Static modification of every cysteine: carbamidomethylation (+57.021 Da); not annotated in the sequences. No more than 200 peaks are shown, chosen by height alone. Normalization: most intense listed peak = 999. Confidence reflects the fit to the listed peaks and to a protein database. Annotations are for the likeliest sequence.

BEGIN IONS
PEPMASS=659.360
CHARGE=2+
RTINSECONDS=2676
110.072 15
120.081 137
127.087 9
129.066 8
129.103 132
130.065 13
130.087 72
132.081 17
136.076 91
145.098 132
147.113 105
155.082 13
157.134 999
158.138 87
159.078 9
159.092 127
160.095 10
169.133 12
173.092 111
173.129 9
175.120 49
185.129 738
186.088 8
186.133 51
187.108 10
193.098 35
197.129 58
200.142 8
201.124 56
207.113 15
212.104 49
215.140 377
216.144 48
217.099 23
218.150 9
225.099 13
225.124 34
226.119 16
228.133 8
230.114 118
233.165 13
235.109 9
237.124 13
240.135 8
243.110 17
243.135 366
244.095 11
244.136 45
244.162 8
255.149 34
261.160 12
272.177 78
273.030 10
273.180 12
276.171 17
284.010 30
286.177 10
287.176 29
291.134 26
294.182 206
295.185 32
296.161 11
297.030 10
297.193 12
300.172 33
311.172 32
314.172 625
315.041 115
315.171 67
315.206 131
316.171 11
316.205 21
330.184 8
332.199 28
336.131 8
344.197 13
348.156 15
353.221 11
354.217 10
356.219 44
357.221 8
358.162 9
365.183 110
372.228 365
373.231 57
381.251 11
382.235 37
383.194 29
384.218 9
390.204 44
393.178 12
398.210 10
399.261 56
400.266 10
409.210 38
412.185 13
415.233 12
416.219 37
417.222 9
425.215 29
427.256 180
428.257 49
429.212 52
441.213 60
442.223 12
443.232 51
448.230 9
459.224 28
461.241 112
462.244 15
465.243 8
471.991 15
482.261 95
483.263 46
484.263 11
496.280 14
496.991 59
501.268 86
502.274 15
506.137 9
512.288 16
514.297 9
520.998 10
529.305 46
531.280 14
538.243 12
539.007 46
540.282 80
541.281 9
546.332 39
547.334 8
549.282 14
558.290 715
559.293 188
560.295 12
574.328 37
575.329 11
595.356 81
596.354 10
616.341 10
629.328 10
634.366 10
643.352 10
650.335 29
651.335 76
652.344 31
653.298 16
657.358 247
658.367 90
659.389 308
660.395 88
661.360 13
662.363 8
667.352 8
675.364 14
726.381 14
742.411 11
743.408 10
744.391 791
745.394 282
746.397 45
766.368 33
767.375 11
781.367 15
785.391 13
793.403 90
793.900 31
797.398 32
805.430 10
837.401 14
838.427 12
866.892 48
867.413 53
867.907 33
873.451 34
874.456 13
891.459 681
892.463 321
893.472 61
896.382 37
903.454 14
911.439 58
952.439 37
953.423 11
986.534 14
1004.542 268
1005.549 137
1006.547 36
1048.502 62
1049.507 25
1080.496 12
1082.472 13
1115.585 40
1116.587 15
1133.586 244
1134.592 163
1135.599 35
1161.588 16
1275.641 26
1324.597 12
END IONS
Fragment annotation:
147.113 → y1
218.150 → y2
315.206 → y3
372.228 → y4
501.268 → y5
558.290 → y6
657.358 → y7
744.391 → y8
891.459 → y9
1004.542 → y10
1133.586 → y11
185.129 → b2
314.172 → b3
427.256 → b4
574.328 → b5
661.360 → b6
129.103 → y1-H2O
130.087 → y1-NH3
201.124 → y2-NH3
297.193 → y3-H2O
354.217 → y4-H2O
726.381 → y8-H2O
873.451 → y9-H2O
986.534 → y10-H2O
1115.585 → y11-H2O
296.161 → b3-H2O
643.352 → b6-H2O
742.411 → b7-H2O
157.134 → a2
286.177 → a3
399.261 → a4
546.332 → a5
127.087 → int(GP-CO)
155.082 → int(GP)
187.108 → int(SV)
207.113 → int(FS-CO)
215.140 → int(IE-CO)
217.099 → int(FS-H2O)
225.124 → int(IE-H2O)
226.119 → int(GPA)
233.165 → int(LF-CO)
235.109 → int(FS)
243.135 → int(IE)
244.095 → int(GQ(deam)G)
261.160 → int(LF)
356.219 → int(IEL)
390.204 → int(ELF)
120.081 → Imm-F
158.138 → a2 M+1
186.133 → b2 M+1
216.144 → int(IE-CO) M+1
244.136 → int(IE) M+1
357.221 → int(IEL) M+1
373.231 → y4 M+1
400.266 → a4 M+1
428.257 → b4 M+1
502.274 → y5 M+1
547.334 → a5 M+1
559.293 → y6 M+1
560.295 → y6 M+2
575.329 → b5 M+1
658.367 → y7 M+1
662.363 → b6 M+1
743.408 → b7-H2O M+1
745.394 → y8 M+1
746.397 → y8 M+2
874.456 → y9-H2O M+1
892.463 → y9 M+1
893.472 → y9 M+2
1005.549 → y10 M+1
1006.547 → y10 M+2
1116.587 → y11-H2O M+1
1134.592 → y11 M+1
1135.599 → y11 M+2
Proposed peptide: AIELFSVGQ(deam)GPAK
Estimated probability: 0.99
Molecular formula: C60H96N14O19
Calculated mass: 1316.6976 Da
Explained intensity: 69%
From protein: Glycylpeptide N-tetradecanoyltransferase 1 (NMT1, P30419)
Taxon: Homo sapiens
Precursor neutral mass: 1316.705 Da

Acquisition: The origin of the sample is Homo sapiens. Proteins were digested with trypsin. Fragmented using HCD.